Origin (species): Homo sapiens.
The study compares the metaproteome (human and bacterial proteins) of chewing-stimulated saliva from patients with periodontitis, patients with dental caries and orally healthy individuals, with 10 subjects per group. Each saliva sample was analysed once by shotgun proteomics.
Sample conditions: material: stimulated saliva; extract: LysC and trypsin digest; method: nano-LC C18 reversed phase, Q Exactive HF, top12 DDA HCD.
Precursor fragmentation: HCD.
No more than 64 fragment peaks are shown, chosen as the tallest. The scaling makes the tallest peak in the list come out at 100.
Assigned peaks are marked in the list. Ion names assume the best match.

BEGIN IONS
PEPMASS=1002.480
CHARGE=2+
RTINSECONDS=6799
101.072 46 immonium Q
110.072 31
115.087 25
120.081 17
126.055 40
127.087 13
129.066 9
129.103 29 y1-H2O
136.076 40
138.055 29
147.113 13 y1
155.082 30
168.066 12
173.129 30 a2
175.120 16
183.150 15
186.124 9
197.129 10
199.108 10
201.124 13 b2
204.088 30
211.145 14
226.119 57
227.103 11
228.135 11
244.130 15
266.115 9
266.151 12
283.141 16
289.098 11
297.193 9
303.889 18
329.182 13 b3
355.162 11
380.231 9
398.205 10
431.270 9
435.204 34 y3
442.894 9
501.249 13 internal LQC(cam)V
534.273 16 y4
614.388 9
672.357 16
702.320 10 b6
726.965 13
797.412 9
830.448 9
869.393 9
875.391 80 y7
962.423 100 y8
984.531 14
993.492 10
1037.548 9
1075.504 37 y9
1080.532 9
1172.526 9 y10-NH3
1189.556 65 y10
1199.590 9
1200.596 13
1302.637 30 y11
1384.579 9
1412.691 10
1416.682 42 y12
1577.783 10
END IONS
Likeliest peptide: SLQC(cam)VNINISPDEVC(cam)QK, probability 0.99
Elemental formula: C82H138N24O30S2 | Monoisotopic mass: 2002.9452 Da | Matched intensity: 44% | Backbone bonds with an ion: 11 of 16 | Measured neutral mass: 2002.945 Da